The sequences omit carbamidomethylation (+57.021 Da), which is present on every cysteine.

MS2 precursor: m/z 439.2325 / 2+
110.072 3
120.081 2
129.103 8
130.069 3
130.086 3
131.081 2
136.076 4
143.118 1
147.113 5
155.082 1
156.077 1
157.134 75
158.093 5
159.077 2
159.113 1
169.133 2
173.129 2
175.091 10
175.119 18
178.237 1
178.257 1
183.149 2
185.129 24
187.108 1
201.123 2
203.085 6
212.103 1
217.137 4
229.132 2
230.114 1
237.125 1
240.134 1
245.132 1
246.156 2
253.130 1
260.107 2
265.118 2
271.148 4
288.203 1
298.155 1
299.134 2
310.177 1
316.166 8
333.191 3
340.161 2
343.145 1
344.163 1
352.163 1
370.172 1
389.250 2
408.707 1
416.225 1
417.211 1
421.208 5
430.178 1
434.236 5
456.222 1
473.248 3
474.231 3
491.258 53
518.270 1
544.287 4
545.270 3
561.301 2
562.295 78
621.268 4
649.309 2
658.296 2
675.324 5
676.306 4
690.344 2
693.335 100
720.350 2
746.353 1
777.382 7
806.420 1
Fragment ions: 175.119 y1 +R; 246.156 y2 +A; 333.191 y3 +S; 434.236 y4 +T; 491.258 y5 +G; 562.295 y6 +A; 693.335 y7 +M; 806.420 y8 +I; 185.129 b2 +AI; 316.166 b3 +M; 545.270 b6 +AGT; 158.093 y1-NH3; 229.132 y2-NH3; 416.225 y4-H2O; 417.211 y4-NH3; 473.248 y5-H2O; 474.231 y5-NH3; 237.125 y5-H2O^2; 544.287 y6-H2O; 675.324 y7-H2O; 676.306 y7-NH3; 298.155 b3-H2O; 157.134 a2; 131.081 int(GT-CO); 159.077 int(GT); 175.091 int(MA-CO); 203.085 int(MA); 212.103 int(AGT-H2O); 217.137 int(IM-CO); 230.114 int(AGT); 245.132 int(IM); 260.107 int(MAG)
Sequence: AIMAGTSAR (99%)
Mass error: +1.9 ppm
Explained intensity: 82%
Cleavages seen: 8 of 8

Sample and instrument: Taxon: Moorella thermoacetica ATCC 39073. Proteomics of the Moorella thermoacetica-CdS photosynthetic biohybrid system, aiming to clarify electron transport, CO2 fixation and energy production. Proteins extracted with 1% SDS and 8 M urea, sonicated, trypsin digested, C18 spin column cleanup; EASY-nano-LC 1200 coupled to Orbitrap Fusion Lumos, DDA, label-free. The sample: strain: ATCC 39073. Peptides were generated by digestion with trypsin. The instrument in this experiment was Orbitrap Fusion Lumos; ions were fragmented by HCD.